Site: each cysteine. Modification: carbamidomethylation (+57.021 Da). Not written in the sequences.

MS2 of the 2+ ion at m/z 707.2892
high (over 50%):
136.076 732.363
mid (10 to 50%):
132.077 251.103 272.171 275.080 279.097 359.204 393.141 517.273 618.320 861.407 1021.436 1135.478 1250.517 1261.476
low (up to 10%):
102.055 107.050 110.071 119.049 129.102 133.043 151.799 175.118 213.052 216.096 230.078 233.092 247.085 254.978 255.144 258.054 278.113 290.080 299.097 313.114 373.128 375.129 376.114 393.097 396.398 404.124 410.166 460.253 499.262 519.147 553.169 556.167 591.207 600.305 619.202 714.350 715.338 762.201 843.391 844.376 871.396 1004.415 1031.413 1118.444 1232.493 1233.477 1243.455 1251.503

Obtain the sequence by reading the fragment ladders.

Precursor (2+) at m/z 707.2892: neutral mass 1412.564 Da.

y ions: C-terminus first, starting mass water plus a proton (19.018):
y1 175.118: +156.100 = R
y2 272.171: +97.053 = P
y3 359.204: +87.033 = S
y4 460.253: +101.049 = T
y5 517.273: +57.020 = G
y6 618.320: +101.047 = T
y7 732.363: +114.043 = N
y8 861.407: +129.044 = E
y9 1021.436: +160.029 = C(+57.02)
y10 1135.478: +114.042 = N
y11 1250.517: +115.039 = D
MH+ exceeds the last y ion by 163.05, corresponding to Y

The b series is read from the N-terminus and starts from a proton (1.007):
b2 279.097: +278.090 = a gap that may be D + Y, or F + M, or M + M(+15.99) (this step gives no order)
b3 393.141: +114.044 = N
b4 553.169: +160.028 = C(+57.02)

The peptide assignment is YDNCENTGTSPR, for which the calculated mass is 1412.563 Da.

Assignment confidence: 99%
What each peak is: 102.055 -> E immonium, 133.043 -> C(cam) immonium, 136.076 -> Y immonium, 175.118 -> y1, 216.096 -> NT internal, 230.078 -> DN internal, 247.085 -> NC-28 internal, 251.103 -> a2, 255.144 -> y2-17, 272.171 -> y2, 275.080 -> NC internal, 279.097 -> b2, 290.080 -> CE internal, 359.204 -> y3, 375.129 -> b3-18, 376.114 -> b3-17, 393.141 -> b3, 404.124 -> NCE internal, 460.253 -> y4, 499.262 -> y5-18, 517.273 -> y5, 519.147 -> DNCE internal, 553.169 -> b4, 600.305 -> y6-18, 618.320 -> y6, 714.350 -> y7-18, 715.338 -> y7-17, 732.363 -> y7, 843.391 -> y8-18, 844.376 -> y8-17, 861.407 -> y8, 1004.415 -> y9-17, 1021.436 -> y9, 1118.444 -> y10-17, 1135.478 -> y10, 1232.493 -> y11-18, 1233.477 -> y11-17, 1250.517 -> y11, 1251.503 -> y11 M+1